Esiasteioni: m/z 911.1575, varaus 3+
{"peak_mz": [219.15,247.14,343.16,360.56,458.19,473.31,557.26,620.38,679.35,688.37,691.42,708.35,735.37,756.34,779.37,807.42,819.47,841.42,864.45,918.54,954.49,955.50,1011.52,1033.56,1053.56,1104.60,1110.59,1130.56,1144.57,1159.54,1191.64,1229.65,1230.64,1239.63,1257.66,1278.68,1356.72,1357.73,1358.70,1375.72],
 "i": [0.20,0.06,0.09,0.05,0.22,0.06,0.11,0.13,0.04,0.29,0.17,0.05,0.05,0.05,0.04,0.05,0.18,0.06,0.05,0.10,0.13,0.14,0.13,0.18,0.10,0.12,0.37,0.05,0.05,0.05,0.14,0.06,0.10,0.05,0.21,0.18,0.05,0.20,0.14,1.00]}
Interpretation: FVSDKTYIVGFVPSSADVQAFNLVK 99%
Molecular formula: C128H195N29O37
Precursor error: +8.7 ppm
Explained intensity: 80%
Cleavages seen: 16 of 24
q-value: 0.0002
Species: Dictyostelium discoideum
Measured neutral mass: 2730.451 Da
Matched peaks: y4 = 473.31, y5 = 620.38, y6 = 691.42, y7 = 819.47, y8 = 918.54, y9 = 1033.56, y10 = 1104.60, y11 = 1191.64, y12 = 1278.68, y13 = 1375.72, y13(2+) = 688.37, b2 = 247.14, b7 = 841.42, b8 = 954.49, b9 = 1053.56, b10 = 1110.59, b11 = 1257.66, b12 = 1356.72, y13-18 = 1357.73, y13-17 = 1358.70, y13-18(2+) = 679.35, b11-18 = 1239.63, a2 = 219.15, int. DVQ = 343.16, b8 13C = 955.50

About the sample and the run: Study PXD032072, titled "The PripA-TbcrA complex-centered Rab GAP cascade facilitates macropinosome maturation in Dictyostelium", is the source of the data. The sample comes from Dictyostelium discoideum. The sample was digested using trypsin. Spectra from Q Exactive, fragmentation method HCD.